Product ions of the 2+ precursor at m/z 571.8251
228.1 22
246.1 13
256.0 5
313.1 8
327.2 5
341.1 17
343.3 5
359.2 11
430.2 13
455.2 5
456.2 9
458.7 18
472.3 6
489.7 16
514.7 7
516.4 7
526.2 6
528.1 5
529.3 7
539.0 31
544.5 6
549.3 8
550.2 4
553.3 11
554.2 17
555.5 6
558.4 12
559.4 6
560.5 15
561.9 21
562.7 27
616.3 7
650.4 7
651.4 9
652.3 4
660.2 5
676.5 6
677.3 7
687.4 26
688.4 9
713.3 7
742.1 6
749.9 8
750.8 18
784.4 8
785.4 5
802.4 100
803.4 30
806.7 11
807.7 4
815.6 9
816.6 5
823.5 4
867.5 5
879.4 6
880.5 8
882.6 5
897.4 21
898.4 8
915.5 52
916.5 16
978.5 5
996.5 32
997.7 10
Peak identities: y2 +VK at 246.1, y3 +L at 359.2, y4 +A at 430.2, y5 +Q at 558.4, y6 +E at 687.4, y7 +D at 802.4, y8 +I at 915.5, y8++ at 458.7, b3 +GGI at 228.1, b4 +I at 341.1, b5 +D at 456.2, b7 +EQ at 713.3, b8 +A at 784.4, b9 +L at 897.4, b10 +V at 996.5, b9-H2O at 879.4, b9-NH3 at 880.5, b10-H2O at 978.5, a4 at 313.1, precursor-H2O++ at 562.7, y6 M+1 at 688.4, y7 M+1 at 803.4, y8 M+1 at 916.5, b10 M+1 at 997.7
Leading candidate: GGIIDEQALVK
Confidence: 0.99
PTMs: none
Elemental formula: C50H87N13O17
Calculated mass: 1141.6343 Da
Mass error: +1.2 ppm
Bond coverage: 8 of 10
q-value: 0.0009
Organism: Thermaerobacillus caldiproteolyticus

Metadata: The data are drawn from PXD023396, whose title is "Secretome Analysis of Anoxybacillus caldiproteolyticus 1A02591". Source species: Thermaerobacillus caldiproteolyticus. Recorded for this sample: strain: 1A02591; material: culture supernatant (secretome); medium: casein medium (0.3% casein, 0.2% yeast extract, artificial seawater, pH 7.5); time: 12 h growth at 55°C; extract: TCA/acetone precipitated proteins, trypsin digest; genome: JAEILW000000000. For digestion, trypsin was used. The mass spectrometer used was LTQ Orbitrap Elite, with CID as the fragmentation method. MS2 resolution: low (0.5 m/z tolerance).